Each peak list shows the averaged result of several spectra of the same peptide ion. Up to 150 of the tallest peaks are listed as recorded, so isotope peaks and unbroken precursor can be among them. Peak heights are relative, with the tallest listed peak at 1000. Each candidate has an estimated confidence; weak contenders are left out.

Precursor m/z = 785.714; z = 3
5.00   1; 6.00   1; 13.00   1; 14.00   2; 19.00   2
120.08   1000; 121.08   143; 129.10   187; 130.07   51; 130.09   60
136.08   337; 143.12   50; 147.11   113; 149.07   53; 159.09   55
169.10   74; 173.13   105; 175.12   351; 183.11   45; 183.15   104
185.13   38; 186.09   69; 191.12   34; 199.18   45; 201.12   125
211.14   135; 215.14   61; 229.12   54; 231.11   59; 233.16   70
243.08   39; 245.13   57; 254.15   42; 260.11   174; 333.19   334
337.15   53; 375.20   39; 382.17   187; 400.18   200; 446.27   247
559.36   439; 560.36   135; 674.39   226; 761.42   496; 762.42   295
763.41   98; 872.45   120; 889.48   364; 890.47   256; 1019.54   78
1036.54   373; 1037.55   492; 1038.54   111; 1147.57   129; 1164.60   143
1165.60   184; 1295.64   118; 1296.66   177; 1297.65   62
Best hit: VDGGAVAN(+0.98)N(+0.98)FLMQFQSDILGTR
Est. probability: 0.99
Alternatives: nothing close
Modified residues: deamidation on N8 and deamidation on N9; Calculated monoisotopic mass: 2354.1213 Da; Bonds covered: 11 of 21; Protein: Glycerol kinase (glpK, P0A6F3); Position in protein: 409-430; Protein's organism: Escherichia coli
Ion assignments: 120.08 imm(F), 761.42 y7, 559.36 y5, 1036.54 y9, 889.48 y8, 175.12 y1, 333.19 y3, 762.42 y7 M+1, 890.47 y8 M+1, 446.27 y4, 674.39 y6, 400.18 b5, 382.17 b5-18, 1165.60 y10 M+1, 1296.66 y11 M+1, 260.11 internal MQ, 121.08 imm(F) M+1, 1164.60 y10, 560.36 y5 M+1, 1147.57 y10-17, 201.12 internal DI-28, 872.45 y8-17, 1295.64 y11, 763.41 y7 M+2, 186.09 internal GGA, 1297.65 y11 M+2, 245.13 internal LM, 229.12 internal DI

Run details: organism=Escherichia coli. Fragmentation | HCD.